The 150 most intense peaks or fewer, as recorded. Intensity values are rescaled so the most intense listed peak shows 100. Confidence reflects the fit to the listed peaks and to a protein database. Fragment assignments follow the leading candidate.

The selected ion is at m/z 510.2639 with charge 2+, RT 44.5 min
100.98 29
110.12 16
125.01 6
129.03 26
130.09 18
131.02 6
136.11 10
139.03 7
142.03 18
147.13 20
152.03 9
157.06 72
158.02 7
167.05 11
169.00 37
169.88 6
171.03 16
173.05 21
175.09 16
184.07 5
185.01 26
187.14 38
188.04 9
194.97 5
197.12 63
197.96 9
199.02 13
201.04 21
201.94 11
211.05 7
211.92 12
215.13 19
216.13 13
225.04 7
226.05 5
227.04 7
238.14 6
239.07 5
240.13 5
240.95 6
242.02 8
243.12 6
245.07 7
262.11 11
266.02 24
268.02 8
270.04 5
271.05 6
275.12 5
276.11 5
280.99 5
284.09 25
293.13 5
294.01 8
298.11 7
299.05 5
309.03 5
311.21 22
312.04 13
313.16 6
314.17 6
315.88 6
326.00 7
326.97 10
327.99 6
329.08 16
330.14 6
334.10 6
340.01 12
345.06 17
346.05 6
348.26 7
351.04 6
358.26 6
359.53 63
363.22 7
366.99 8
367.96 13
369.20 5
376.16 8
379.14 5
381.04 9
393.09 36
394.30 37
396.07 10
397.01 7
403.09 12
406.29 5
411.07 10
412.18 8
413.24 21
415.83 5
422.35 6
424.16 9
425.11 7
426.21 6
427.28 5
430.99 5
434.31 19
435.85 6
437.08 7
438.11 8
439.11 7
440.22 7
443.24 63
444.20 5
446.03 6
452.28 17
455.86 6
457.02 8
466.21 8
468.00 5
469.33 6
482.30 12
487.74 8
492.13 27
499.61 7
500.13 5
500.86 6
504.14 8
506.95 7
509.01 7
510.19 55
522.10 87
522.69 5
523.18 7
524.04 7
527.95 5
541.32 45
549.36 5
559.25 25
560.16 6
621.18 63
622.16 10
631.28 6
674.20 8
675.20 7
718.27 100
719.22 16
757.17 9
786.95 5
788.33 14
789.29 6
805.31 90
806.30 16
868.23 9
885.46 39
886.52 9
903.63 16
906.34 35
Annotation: 157.06 [y1-H2O]; 175.09 [y1]; 187.14 [a2]; 197.12 [b2-H2O]; 215.13 [b2]; 245.07 [y2-NH3]; 262.11 [y2]; 284.09 [b3-H2O]; 311.21 [y5^2]; 359.53 [y6^2]; 381.04 [b4-H2O]; 393.09 [y3]; 403.09 [y7^2]; 504.14 [y4-H2O]; 522.10 [y4]; 621.18 [y5]; 622.16 [y5 iso1]; 718.27 [y6]; 719.22 [y6 iso1]; 805.31 [y7]; 806.30 [y7 iso1]; 906.34 [y8]
Peptide call: LTSPVEMSR
Est. probability: 99%
Molecular formula: C42H74N12O15S | Explained intensity: 37% | Cleavages seen: 8 of 8 | Peptide ends: one end was not made by the enzyme | Stretches of unproven order: none

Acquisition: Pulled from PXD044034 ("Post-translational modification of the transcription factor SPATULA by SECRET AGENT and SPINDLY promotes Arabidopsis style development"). Derived from Arabidopsis thaliana. Recorded for this sample: material: inflorescence. Digestion enzyme: trypsin. Mass spectrometer: Orbitrap Fusion. Fragmentation method: HCD. Expect fragment mass errors of up to 0.5 m/z.